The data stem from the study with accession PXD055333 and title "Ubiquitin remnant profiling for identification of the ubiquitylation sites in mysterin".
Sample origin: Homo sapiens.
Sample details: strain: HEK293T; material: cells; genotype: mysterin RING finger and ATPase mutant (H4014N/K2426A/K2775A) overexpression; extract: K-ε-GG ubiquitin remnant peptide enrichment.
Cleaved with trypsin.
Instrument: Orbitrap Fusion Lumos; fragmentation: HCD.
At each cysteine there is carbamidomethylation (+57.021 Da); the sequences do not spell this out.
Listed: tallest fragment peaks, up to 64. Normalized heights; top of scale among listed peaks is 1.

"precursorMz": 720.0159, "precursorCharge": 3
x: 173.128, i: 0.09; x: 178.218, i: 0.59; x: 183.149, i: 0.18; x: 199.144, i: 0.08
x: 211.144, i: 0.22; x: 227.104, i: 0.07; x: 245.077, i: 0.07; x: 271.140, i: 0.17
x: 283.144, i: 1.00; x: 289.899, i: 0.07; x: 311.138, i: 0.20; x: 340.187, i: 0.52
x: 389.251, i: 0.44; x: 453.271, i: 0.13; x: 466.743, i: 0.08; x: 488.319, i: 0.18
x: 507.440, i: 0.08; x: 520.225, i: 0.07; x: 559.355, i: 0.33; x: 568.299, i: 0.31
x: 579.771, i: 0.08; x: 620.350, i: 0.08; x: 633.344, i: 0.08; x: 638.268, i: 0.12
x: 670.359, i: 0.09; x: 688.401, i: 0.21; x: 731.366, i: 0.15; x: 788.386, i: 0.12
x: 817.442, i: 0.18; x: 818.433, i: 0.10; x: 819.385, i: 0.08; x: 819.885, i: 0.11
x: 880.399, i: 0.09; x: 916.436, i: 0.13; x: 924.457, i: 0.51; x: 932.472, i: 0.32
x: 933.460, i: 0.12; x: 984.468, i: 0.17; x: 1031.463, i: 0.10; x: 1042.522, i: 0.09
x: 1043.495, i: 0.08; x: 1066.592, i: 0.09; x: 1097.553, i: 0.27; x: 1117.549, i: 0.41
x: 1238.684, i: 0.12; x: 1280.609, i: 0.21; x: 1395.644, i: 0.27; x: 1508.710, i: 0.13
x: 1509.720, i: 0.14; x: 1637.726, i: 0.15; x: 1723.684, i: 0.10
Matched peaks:
  389.25 y2 +K(gg)K
  488.32 y3 +V
  559.36 y4 +A
  688.40 y5 +E
  817.44 y6 +E
  932.47 y7 +D
  466.74 y7 2+
  1117.55 y9 +GQ
  1280.61 y10 +Y
  1395.64 y11 +D
  1508.71 y12 +I
  819.39 y13 2+ +E
  924.46 y15 2+ +PL
  311.14 b2 +FY
  1042.52 y8-H2O
  1043.50 y8-NH3
  283.14 a2
  183.15 PL-CO internal
  211.14 PL internal
  245.08 DE internal
  340.19 PLE internal
  453.27 PLEI internal
  568.30 PLEID internal
  731.37 PLEIDY internal
  819.89 y13 2+ iso1
  1509.72 y12 iso1
Sequence: FYPLEIDYGQDEEAVK(gg)K
Posterior probability: 0.95
PTMs: a diglycine remnant of ubiquitin on K16
Elemental formula: C98H144N22O33
Mass error: -0.3 ppm
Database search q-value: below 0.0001
Taxon: Homo sapiens
Neutral mass: 2157.026 Da